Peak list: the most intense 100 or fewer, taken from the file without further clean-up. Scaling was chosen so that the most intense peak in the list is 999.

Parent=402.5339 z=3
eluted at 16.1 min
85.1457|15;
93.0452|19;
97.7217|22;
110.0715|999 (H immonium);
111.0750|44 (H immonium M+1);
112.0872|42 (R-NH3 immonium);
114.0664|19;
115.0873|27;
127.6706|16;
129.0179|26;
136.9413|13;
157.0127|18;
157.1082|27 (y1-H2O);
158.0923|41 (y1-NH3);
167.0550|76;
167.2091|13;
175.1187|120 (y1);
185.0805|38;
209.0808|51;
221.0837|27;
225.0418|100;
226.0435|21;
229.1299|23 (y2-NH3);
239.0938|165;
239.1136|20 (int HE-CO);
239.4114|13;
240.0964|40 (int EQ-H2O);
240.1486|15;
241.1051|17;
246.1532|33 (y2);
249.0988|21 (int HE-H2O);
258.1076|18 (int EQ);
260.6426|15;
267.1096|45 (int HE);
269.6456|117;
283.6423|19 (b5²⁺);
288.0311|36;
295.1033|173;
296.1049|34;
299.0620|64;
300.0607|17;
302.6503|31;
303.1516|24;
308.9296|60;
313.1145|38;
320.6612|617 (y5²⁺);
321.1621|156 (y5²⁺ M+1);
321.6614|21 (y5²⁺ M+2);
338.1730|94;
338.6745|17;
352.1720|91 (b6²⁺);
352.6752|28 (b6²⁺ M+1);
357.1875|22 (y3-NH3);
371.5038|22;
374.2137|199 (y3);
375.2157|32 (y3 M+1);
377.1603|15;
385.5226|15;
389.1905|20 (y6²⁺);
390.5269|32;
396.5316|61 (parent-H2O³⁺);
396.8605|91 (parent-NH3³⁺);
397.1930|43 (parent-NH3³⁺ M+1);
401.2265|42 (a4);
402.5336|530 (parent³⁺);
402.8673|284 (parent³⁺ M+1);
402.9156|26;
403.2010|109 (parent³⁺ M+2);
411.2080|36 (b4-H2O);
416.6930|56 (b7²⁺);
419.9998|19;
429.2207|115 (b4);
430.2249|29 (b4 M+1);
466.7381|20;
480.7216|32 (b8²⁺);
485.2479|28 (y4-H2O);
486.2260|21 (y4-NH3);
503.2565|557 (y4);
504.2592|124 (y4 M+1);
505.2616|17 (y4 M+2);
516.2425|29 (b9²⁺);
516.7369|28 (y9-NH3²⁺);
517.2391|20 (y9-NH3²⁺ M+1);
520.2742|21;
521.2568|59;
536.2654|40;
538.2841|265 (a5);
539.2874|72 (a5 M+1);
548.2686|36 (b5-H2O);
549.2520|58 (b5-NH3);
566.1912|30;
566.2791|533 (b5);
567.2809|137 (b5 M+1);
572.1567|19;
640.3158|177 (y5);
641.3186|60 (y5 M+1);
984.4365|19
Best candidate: RQGSHHEQAR
Conf.: 99%
Chemical formula: C47H76N22O16 | Intensity explained: 78% | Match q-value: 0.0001 | Protein match: Filaggrin (FLG, P20930) | Organism: Homo sapiens

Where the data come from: Material from Homo sapiens was analysed. Conditions of this sample: material: healthy skin; clinical group: healthy volunteer. Digestion of the proteins employed trypsin. Peptides were fragmented with HCD and the spectra were recorded on Q Exactive.